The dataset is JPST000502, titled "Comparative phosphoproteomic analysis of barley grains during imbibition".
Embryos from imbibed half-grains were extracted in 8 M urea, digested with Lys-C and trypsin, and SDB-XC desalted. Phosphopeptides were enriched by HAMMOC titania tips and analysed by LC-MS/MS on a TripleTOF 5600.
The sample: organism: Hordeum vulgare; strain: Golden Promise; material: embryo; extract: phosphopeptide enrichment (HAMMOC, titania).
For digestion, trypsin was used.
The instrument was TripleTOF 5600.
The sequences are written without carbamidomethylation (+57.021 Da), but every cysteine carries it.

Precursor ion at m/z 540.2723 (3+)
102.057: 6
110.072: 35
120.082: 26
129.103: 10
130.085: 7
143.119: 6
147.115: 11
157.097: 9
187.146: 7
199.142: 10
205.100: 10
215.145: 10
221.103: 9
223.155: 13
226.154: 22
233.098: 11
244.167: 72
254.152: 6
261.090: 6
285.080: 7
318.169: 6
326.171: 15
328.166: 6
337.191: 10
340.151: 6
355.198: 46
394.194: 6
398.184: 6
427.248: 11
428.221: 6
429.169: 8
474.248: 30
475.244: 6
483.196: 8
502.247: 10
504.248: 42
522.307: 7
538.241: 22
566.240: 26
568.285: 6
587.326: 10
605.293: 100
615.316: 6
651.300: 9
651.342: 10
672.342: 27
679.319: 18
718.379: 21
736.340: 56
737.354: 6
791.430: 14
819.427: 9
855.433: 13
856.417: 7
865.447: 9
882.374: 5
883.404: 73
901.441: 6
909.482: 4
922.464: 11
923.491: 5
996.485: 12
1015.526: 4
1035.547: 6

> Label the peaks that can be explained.
  147.115 y1 +K
  244.167 y2 +P
  504.248 y4 +ME
  605.293 y5 +T
  718.379 y6 +I
  865.447 y7 +F
  922.464 y8 +G
  1035.547 y9 +I
  901.441 b8
  129.103 y1-H2O
  130.085 y1-NH3
  226.154 y2-H2O
  355.198 y3-H2O
  566.240 b5-H2O
  679.319 b6-H2O
  736.340 b7-H2O
  883.404 b8-H2O
  996.485 b9-H2O
  102.057 a1
  261.090 internal ME
  398.184 internal LM(+15.99)H
  110.072 imm. H
  120.082 imm. F

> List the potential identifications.
#1 EGLM(+15.99)HIGFITMEPK, 99%

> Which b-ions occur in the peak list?
b8.

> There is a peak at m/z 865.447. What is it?
m/z: 865.447 | Ion: y7 | Description: the last 7 residues (FITMEPK), charge 1+

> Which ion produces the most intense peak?
That's y5 at m/z 605.293, in other words the last 5 residues (TMEPK), charge 1+.

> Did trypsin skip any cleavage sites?
There are none.